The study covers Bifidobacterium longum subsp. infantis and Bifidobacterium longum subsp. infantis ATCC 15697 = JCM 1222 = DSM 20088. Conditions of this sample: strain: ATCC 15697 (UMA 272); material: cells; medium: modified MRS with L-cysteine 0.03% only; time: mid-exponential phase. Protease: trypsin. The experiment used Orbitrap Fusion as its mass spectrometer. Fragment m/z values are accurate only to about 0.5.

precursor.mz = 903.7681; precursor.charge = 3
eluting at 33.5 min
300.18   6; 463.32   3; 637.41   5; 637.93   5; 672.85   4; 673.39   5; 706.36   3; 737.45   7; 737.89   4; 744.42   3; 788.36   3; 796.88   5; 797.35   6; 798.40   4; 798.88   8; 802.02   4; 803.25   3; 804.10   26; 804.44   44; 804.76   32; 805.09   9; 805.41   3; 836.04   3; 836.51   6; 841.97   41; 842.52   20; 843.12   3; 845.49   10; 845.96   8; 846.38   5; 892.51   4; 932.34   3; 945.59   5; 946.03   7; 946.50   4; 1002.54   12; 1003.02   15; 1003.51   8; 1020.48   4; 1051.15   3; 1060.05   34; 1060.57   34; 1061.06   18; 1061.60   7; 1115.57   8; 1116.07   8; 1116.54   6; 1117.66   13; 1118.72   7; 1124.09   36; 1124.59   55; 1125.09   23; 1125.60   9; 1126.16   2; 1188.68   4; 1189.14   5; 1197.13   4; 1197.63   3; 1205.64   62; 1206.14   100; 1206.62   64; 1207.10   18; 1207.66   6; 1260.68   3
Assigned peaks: 1205.64 is y20^2, 804.44 is y20^3, 841.97 is y21^3, 1124.09 is y19^2, 1060.05 is y18^2, 1117.66 is y9, 1002.54 is y17^2 or y8-H2O, 845.49 is b15^2 or y14^2, 1118.72 is y9+i, 737.45 is y12^2, 300.18 is b3, 637.41 is y10^2, 796.88 is b14^2, 945.59 is y16^2, 802.02 is y13^2, 672.85 is y11^2, 463.32 is b4, 744.42 is y6, 706.36 is b6
Possible sequences:
1. DAIYQDNAESEEARPYINVWVAR (99%)
Modifications: none
Elemental formula: C119H177N33O40
Calculated mass: 2708.2831 Da
Organism: Bifidobacterium longum